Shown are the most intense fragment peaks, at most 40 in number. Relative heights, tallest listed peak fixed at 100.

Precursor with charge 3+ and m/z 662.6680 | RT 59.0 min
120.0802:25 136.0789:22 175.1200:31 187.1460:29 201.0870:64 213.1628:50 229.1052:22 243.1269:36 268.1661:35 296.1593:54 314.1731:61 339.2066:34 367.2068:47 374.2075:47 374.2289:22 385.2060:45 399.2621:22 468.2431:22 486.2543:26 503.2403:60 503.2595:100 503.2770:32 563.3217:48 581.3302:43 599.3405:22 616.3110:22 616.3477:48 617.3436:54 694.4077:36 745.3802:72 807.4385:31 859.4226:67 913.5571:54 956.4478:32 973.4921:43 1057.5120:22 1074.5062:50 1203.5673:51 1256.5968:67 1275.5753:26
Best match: EAIALTIAETNNELEAQR (very strong, 98%)
Modified residues: none
Calculated mass: 1985.0065 Da
Matched intensity: 58%
Bonds covered: 12 of 17
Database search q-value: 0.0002
From protein: Tektin (TEKT2, A0A6D2WYS0)
Position in protein: 241-258
Residues whose order the peaks leave open: E1-A2, L5-T6, I7-A8, T10-N11, A16-Q17
Matched peaks: y(1) (175.1200); b(2) (201.0870); y(4)-18^2 (243.1269); b(3)-18 (296.1593); b(3) (314.1731); y(3) (374.2075); b(4) (385.2060); internal IALT (399.2621); y(4) (503.2595); b(6)-18 (581.3302); b(6) (599.3405); y(5) (616.3477); b(7)-18 (694.4077); y(6) (745.3802); y(7) (859.4226); y(8)-17 (956.4478); y(9)-17 (1057.5120); y(9) (1074.5062); y(10) (1203.5673); y(11)-18 (1256.5968)

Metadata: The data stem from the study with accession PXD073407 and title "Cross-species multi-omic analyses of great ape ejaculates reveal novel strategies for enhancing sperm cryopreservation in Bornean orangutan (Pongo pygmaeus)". The study's record names Pan troglodytes and Pongo pygmaeus. Experimental condition: material: sperm cells. Protease: trypsin. Spectrometer: Orbitrap Fusion.